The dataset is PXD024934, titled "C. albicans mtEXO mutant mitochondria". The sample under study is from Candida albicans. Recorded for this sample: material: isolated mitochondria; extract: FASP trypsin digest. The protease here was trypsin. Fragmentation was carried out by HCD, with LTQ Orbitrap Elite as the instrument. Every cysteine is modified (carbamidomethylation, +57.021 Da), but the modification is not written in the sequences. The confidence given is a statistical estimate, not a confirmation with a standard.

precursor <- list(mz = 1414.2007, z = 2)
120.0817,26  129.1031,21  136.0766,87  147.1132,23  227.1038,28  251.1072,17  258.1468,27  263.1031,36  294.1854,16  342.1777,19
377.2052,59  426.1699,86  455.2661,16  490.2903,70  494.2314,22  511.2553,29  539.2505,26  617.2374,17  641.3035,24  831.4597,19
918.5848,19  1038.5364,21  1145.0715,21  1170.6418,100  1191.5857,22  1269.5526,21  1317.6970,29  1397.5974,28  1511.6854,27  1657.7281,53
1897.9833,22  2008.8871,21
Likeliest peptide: FDYILDSYGGHELFPEINNILTEK
Confidence: 0.90
Also possible: none
Chemical formula: C131H191N29O41
Calculated monoisotopic mass: 2826.3752 Da
Precursor error: +4.1 ppm
Share of listed intensity explained: 75%
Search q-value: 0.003
Protein: Yim1p (YIM1, Q5AHE9)
Residues: 237-260
Species: Candida albicans
Neutral mass: 2826.387 Da
Order not fixed by the main ion series: F1-D2, L5-E12, P15-I17, N18-I20, T22-E23
Peaks accounted for: y10 1170.6418 | Imm-Y 136.0766 | b3 426.1699 | y4 490.2903 | y3 377.2052 | b14 1657.7281 | b2 263.1031 | y11 1317.6970 | a4 511.2553 | int. PE 227.1038 | b12 1397.5974 | y2-H2O 258.1468 | b4 539.2505 | Imm-F 120.0817 | y1 147.1132 | y20(2+) 1145.0715 | y1-H2O 129.1031 | y7 831.4597 | int. INN 342.1777